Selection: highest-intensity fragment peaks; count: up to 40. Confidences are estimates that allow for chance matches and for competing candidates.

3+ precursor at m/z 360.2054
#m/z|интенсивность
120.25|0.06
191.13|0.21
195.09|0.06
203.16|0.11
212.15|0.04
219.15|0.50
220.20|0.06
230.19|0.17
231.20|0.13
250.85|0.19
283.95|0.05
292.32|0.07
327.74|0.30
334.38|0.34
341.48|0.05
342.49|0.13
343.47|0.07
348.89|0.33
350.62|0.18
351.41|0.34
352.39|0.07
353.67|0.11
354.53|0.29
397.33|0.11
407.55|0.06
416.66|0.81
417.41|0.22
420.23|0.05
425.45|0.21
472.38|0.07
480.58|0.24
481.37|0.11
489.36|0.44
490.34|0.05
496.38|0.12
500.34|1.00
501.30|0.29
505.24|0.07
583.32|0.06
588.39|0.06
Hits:
1. TQQPQVIHK - firm
Mods: none | Formula: C47H79N15O14 | Mass error: +1.2 ppm | Share of listed intensity explained: 26% | Precursor neutral mass: 1077.594 Da
Peak labels:
y3 397.33
y4 496.38
y7++ 425.45
y8++ 489.36
b2 230.19
b5 583.32
b5++ 292.32
b2-H2O 212.15
b4-H2O++ 219.15
p-H2O+++ 354.53

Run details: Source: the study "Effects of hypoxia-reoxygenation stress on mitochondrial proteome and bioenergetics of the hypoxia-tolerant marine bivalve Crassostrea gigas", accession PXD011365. The sample material stems from Magallana gigas. Experimental condition: material: gill mitochondria; extract: phosphoprotein-enriched mitochondrial proteins. Cleavage enzyme: trypsin. Expect fragment mass errors of up to 0.5 m/z.